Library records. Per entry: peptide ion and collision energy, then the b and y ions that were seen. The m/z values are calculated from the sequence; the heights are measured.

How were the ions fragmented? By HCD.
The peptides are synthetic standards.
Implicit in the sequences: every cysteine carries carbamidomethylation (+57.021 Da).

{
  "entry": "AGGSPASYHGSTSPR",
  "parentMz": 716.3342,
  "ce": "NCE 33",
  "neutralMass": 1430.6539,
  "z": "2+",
  "mz_array": [129.066,175.119,186.087,272.172,273.119,359.204,370.172,371.186,441.209,452.717,460.251,496.233,528.241,531.752,537.236,547.283,580.278,604.305,623.794,652.305,680.816,691.305,741.364,828.363,885.385,904.427,972.417,991.459,1062.496,1073.465,1159.549,1246.581,1303.603,1360.624],
  "intensity_array": [4,2,6,6,10,5,3,6,4,2,3,11,4,5,1,7,100,39,11,10,10,2,41,7,2,19,1,23,12,1,34,1,1,1],
  "annotation": ["b2","y1","b3","y2","b4","y3","b5","y7^2","b6","y8^2","y4","y9^2","b7","y10^2","b12^2","y5","y11^2","y6","y12^2","y13^2","y14^2","b8","y7","b9","b10","y8","b11","y9","y10","b12","y11","y12","y13","y14"]
}

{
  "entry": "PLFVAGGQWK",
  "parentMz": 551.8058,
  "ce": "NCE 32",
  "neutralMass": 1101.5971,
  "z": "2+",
  "mz_array": [147.113,211.144,333.192,358.213,373.203,446.737,457.281,461.251,518.272,528.318,575.294,585.340,642.361,646.331,745.399,770.420,892.468,1005.552],
  "intensity_array": [5,100,26,48,1,1,8,4,9,3,39,1,1,81,50,2,94,24],
  "annotation": ["y1","b2","y2","b3","y7^2","y8^2","b4","y3","y4","b5","y5","b6","b7","y6","y7","b8","y8","y9"]
}

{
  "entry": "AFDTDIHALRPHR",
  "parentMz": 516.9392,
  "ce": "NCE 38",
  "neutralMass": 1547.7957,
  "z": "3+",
  "mz_array": [175.119,219.113,312.178,334.140,339.712,375.230,409.231,443.760,500.302,557.815,565.332,570.793,608.339,665.852,678.416,739.387,749.453,886.512,1140.580],
  "intensity_array": [60,19,2,6,1,8,28,30,100,24,3,1,65,97,3,10,5,3,1],
  "annotation": ["y1","b2","y2","b3","y5^2","y6^2","y3","y7^2","y8^2","y9^2","y4","b10^2","y10^2","y11^2","y5","y12^2","y6","y7","b10"]
}

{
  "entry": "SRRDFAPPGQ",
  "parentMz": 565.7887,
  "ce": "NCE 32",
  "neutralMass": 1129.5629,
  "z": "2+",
  "mz_array": [147.076,204.098,244.140,301.151,367.191,398.203,400.242,415.717,464.243,469.241,492.754,515.268,616.309,662.337,733.374,830.427,887.437,927.480,984.501],
  "intensity_array": [24,2,2,16,4,100,4,20,9,5,14,6,7,5,19,1,5,2,5],
  "annotation": ["y1","y2","b2","y3","b6^2","y4","b3","b7^2","b8^2","y5","b9^2","b4","y6","b5","b6","b7","y8","b8","b9"]
}

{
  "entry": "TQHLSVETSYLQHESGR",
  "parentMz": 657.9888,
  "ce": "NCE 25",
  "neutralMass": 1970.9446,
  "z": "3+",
  "mz_array": [175.119,230.114,293.141,319.172,357.170,367.172,413.712,448.215,480.257,492.243,495.244,538.760,567.289,573.775,585.274,589.283,630.317,653.805,666.357,703.339,713.333,746.855,762.876,795.400,803.397,826.417,827.397,870.913,871.926,896.447,983.479,989.480,1076.512,1146.543,1177.560,1259.627,1306.602,1387.685,1492.703],
  "intensity_array": [5,27,12,8,3,37,7,12,21,2,7,5,8,2,31,11,8,14,3,17,27,82,3,6,61,16,9,2,100,2,5,4,7,3,3,2,3,2,4],
  "annotation": ["y1","b2","y5^2","y3","y6^2","b3","y7^2","y4","b4","b9^2","y8^2","y9^2","b5","b10^2","y5","y10^2","b11^2","y11^2","b6","y12^2","y6","y13^2","b13^2","b7","y14^2","y7","b14^2","b15^2","y15^2","b8","b9","y8","y9","b10","y10","b11","y11","b12","y13"]
}

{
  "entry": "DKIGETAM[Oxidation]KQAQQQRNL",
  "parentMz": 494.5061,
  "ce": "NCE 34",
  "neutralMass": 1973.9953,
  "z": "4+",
  "mz_array": [132.102,244.129,246.145,357.213,397.201,402.246,414.235,444.566,525.259,530.305,543.277,557.310,559.779,595.298,630.828,644.325,658.363,666.346,715.362,786.422,857.459,985.517,990.492],
  "intensity_array": [53,53,5,36,5,48,12,5,7,84,38,19,19,21,26,25,100,15,8,9,18,13,6],
  "annotation": ["y1","b2","y2","b3","b11^3","y3","b4","y11^3","b14^3","y4","b5","y9^2","b10^2","b11^2","y10^2","b6","y5","y11^2","b7","y6","y7","y8","b9"]
}

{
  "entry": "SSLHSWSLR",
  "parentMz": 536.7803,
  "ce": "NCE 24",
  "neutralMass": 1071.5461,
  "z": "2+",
  "mz_array": [175.071,175.119,288.155,288.203,375.235,393.206,425.214,449.748,493.264,512.246,561.314,648.346,698.326,785.405,898.489],
  "intensity_array": [3,11,1,1,8,100,39,42,15,14,26,95,4,45,10],
  "annotation": ["b2","y1","b3","y2","y3","y6^2","b4","y7^2","y8^2","b5","y4","y5","b6","y6","y7"]
}

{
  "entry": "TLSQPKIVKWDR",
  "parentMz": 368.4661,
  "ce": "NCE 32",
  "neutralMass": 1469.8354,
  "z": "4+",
  "mz_array": [175.119,290.146,408.740,472.787,476.225,521.314,604.320,703.389,816.473,944.568,1041.620],
  "intensity_array": [100,20,8,12,58,61,50,62,62,15,10],
  "annotation": ["y1","y2","y6^2","y7^2","y3","y8^2","y4","y5","y6","y7","y8"]
}

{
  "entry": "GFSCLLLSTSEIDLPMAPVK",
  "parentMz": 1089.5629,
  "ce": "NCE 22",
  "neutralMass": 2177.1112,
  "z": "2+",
  "mz_array": [147.113,343.234,414.271,452.160,545.312,565.244,642.364,678.328,755.448,791.412,863.987,870.475,878.444,944.002,979.492,983.559,1066.524,1112.602,1195.566,1199.634,1300.682,1308.650,1387.714,1423.677,1500.798,1536.761,1613.882,1726.966,1764.855,1835.892],
  "intensity_array": [4,47,10,2,2,13,92,38,18,50,1,29,20,2,7,19,3,20,5,38,42,7,100,10,52,21,19,5,2,11],
  "annotation": ["y1","y3","y4","b4","y5","b5","y6","b6","y7","b7","y16^2","y8","b8","y17^2","b9","y9","b10","y10","b11","y11","y12","b12","y13","b13","y14","b14","y15","y16","b16","b17"]
}

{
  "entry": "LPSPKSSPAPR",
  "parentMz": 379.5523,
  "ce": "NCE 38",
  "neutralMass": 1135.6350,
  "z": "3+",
  "mz_array": [136.589,172.108,175.119,211.144,220.634,272.172,298.176,343.209,371.714,420.240,440.262,463.756,527.294,614.326,742.421,839.473,926.505],
  "intensity_array": [1,1,13,3,11,24,1,13,11,13,54,8,27,100,29,19,5],
  "annotation": ["y2^2","y3^2","y1","b2","y4^2","y2","b3","y3","y7^2","y8^2","y4","y9^2","y5","y6","y7","y8","y9"]
}